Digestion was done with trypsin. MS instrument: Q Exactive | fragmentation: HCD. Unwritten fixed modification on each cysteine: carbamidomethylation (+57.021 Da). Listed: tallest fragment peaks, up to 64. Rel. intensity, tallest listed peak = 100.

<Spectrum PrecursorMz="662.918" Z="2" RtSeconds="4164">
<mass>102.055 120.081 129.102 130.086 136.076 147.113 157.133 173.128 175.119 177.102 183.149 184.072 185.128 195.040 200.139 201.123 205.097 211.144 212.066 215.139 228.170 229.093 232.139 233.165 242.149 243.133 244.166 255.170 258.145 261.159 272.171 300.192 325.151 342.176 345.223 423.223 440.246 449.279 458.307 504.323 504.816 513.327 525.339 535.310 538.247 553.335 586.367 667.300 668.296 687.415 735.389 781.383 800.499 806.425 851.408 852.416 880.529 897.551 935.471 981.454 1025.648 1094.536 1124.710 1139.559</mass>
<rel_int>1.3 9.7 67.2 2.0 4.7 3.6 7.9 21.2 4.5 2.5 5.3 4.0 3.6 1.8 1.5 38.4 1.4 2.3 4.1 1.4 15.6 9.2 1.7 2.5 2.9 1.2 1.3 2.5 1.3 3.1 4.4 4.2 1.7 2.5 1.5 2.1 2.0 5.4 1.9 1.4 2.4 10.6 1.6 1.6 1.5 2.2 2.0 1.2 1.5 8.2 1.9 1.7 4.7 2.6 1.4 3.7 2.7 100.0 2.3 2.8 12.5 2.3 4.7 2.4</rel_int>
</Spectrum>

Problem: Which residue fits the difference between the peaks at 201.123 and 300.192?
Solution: Difference 99.069, in line with valine (V) (residue mass 99.068).

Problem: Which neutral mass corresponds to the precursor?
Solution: Take the m/z, subtract 1.00728, multiply what remains by 2, and you get 1323.821 Da.

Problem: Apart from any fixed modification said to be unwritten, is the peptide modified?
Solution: No, none to report.

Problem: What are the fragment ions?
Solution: 175.12 y1, 232.14 y2, 345.22 y3, 458.31 y4, 586.37 y5, 687.42 y6, 800.50 y7, 897.55 y8, 449.28 y8²⁺, 1025.65 y9, 513.33 y9²⁺, 1124.71 y10, 201.12 b2, 300.19 b3, 525.34 b5, 880.53 y8-NH3, 504.32 y9-H2O²⁺, 504.82 y9-NH3²⁺, 173.13 a2, 183.15 internal PI-CO, 211.14 internal PI, 215.14 internal IT, 228.17 internal VK, 440.25 internal PITQ, 553.34 internal PITQL

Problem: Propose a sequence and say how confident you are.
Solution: SLVKPITQLLGR
ID confidence: 0.99
Probable second peptide in the scan: ALGFEAAESSLTK [z=2] - 147.11 y1, 185.13 b2, 242.15 b3, 535.31 y5, 735.39 y7, 806.43 y8, 935.47 y9, 1139.56 y11